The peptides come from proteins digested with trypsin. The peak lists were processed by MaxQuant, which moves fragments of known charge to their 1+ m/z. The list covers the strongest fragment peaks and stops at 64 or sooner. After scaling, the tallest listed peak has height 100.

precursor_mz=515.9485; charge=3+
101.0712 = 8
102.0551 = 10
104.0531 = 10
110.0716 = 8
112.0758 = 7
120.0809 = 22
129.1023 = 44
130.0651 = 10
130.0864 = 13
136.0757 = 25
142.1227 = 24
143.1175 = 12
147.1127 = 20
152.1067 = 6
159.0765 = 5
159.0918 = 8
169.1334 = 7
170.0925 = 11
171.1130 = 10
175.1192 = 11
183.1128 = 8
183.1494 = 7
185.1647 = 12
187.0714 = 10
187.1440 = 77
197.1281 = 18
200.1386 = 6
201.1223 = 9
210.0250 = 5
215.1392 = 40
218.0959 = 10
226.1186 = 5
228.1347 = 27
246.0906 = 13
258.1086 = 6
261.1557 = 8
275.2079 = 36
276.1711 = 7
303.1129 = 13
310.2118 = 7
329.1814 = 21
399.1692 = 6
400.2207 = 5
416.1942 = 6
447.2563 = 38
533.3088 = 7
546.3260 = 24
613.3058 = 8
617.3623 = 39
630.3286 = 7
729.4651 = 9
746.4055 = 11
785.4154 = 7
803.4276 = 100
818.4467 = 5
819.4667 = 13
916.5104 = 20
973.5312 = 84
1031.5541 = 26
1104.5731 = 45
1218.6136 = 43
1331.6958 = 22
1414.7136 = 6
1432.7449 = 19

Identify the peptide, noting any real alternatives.
#1 ITLNMGLGEAVGDKK (99%)

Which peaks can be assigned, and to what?
102.0551 -> immonium E; 104.0531 -> immonium M; 129.1023 -> y1-H2O; 130.0864 -> y1-NH3; 143.1175 -> int. GL-CO; 147.1127 -> y1; 159.0765 -> int. GE-CO; 171.1130 -> int. GL; 187.0714 -> int. GE; 187.1440 -> a2; 197.1281 -> b2-H2O; 200.1386 -> int. LN-CO; 215.1392 -> b2; 218.0959 -> int. NM-CO; 228.1347 -> int. LN; 246.0906 -> int. NM; 258.1086 -> int. GEA; 275.2079 -> y2; 303.1129 -> int. NMG; 310.2118 -> b3-H2O; 329.1814 -> int. TLN; 400.2207 -> int. VGDK; 416.1942 -> int. LNMG; 447.2563 -> y4; 546.3260 -> y5; 613.3058 -> b6-NH3; 617.3623 -> y6; 630.3286 -> b6; 746.4055 -> y7; 785.4154 -> y8-H2O; 803.4276 -> y8; 916.5104 -> y9; 973.5312 -> y10; 1104.5731 -> y11; 1218.6136 -> y12; 1331.6958 -> y13; 1432.7449 -> y14